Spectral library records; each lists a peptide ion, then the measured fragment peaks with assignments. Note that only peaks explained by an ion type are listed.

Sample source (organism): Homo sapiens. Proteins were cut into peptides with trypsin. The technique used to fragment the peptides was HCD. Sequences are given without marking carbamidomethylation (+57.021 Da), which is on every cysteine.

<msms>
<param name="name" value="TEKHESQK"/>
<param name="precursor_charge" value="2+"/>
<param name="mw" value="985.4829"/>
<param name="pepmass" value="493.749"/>
<mass>110.072 129.103 130.088 147.114 203.104 231.100 362.207 378.707 443.229 478.248 484.751 485.235 491.250 610.293 611.288 625.298 628.312 756.407 840.390</mass>
<h>45 97 19 22 51 20 18 29 14 22 12 16 32 16 11 21 100 84 21</h>
<annotation>"imm. H" "y1-H2O" "y1-NH3" "y1" "a2" "b2" "y3" "y6^2+" "y7^2+" "b4-H2O" "p-H2O^2+" "p-NH3^2+" "y4" "y5-H2O" "y5-NH3" "b5" "y5" "y6" "b7"</annotation>
</msms>
ID confidence: 99%

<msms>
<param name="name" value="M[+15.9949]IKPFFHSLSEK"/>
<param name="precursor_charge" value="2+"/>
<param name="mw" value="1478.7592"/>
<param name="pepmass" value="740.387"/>
<mass>129.103 233.133 261.128 363.192 493.753 546.284 563.308 610.334 700.364 708.393 731.384 847.426 1073.559 1091.557 1219.659</mass>
<h>36 33 10 12 5 12 6 11 11 13 5 9 7 100 9</h>
<annotation>"y1-H2O" "a2" "b2" "y3" "b8-H2O^2+" "y9^2+" "y5" "y10^2+" "y6" "p-CH4SO^2+" "p-H2O^2+" "y7" "y9-H2O" "y9" "y10"</annotation>
</msms>
ID confidence: 99%

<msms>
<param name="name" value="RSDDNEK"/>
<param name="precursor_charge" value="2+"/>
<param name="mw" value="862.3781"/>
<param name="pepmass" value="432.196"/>
<mass>102.056 129.104 130.088 147.115 258.150 359.169 474.202 571.226 588.248 689.296 717.292</mass>
<h>25 37 41 31 21 24 100 18 86 77 38</h>
<annotation>"imm. E" "y1-H2O" "y1-NH3" "y1" "y2-H2O" "b3" "b4" "b5-NH3" "b5" "a6" "b6"</annotation>
</msms>
ID confidence: 95%